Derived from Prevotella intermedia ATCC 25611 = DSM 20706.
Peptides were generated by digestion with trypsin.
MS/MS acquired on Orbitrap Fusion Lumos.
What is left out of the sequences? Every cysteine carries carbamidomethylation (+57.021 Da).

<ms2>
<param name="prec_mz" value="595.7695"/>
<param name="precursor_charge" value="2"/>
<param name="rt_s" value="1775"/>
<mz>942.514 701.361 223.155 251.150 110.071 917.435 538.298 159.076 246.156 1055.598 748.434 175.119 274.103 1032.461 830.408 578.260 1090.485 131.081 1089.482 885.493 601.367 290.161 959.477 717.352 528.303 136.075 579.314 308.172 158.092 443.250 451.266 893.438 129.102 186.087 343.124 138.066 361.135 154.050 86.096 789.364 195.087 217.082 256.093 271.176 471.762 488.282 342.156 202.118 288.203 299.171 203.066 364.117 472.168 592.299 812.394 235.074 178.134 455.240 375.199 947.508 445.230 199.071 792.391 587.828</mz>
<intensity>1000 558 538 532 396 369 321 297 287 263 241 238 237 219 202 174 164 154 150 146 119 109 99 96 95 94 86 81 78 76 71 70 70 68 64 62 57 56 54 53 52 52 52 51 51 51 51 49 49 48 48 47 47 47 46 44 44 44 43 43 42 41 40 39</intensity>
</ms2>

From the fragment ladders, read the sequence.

Precursor record: m/z 595.7695 | charge 2+ | neutral mass 1189.524 Da.

Take water plus a proton (19.018) as the start and read the y series from the C-terminus:
y1 175.119: +156.101 = R
y2 288.203: +113.084 = L/I
y3 451.266: +163.063 = Y
y4 538.298: +87.032 = S
y5 701.361: +163.063 = Y
y6 830.408: +129.047 = E
y7 917.435: +87.027 = S
y8 1032.461: +115.026 = D
y9 1089.482: +57.021 = G
Spacing between the final y ion and MH+: 101.05 = T

b ladder (N-terminus first), start = proton (1.007):
b2 159.076: +158.069 = a gap, perhaps A + S, or G + T
b3 274.103: +115.027 = D
b4 361.135: +87.032 = S

The spectrum matches TGDSEYSYLR, whose calculated mass is 1189.525 Da. The steps do not tell L from I, so the letters chosen there are not shown by the ladders.

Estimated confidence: 99%
Identified fragments: 175.119 y1 | 288.203 y2 | 451.266 y3 | 538.298 y4 | 701.361 y5 | 830.408 y6 | 917.435 y7 | 1032.461 y8 | 1089.482 y9 | 159.076 b2 | 274.103 b3 | 361.135 b4 | 158.092 y1-NH3 | 271.176 y2-NH3 | 812.394 y6-H2O | 256.093 b3-H2O | 343.124 b4-H2O | 472.168 b5-H2O | 131.081 a2 | 86.096 imm L/I | 136.075 imm Y | 1090.485 y9 isotope